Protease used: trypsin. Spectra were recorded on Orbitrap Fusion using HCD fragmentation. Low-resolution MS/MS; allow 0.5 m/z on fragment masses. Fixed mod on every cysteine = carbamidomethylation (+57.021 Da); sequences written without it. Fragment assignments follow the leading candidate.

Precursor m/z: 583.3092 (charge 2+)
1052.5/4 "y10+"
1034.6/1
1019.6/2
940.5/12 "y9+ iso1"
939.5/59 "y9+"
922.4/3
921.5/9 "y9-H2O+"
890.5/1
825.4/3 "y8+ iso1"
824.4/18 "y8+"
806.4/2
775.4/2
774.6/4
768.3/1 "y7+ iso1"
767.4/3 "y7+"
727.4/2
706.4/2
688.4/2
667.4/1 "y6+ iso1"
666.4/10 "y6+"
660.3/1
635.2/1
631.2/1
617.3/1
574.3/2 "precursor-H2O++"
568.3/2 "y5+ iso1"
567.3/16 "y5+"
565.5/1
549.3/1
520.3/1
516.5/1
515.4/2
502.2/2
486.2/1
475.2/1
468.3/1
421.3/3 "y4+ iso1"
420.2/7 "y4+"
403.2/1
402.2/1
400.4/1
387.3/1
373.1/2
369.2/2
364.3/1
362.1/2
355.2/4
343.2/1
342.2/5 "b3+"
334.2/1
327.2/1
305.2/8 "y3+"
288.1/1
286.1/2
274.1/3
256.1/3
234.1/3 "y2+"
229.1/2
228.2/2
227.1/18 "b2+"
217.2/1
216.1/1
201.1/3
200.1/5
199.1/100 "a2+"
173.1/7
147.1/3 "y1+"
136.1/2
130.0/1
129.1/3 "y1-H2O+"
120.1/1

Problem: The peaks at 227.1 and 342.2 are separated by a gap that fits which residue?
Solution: Here the gap is 115.1, a match for aspartate (D) with its residue mass of 115.0.

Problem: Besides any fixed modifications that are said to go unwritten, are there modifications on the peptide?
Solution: No, none.

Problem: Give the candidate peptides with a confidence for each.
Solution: LIDGTVFDASK
Certainty: 99%
Also possible: none found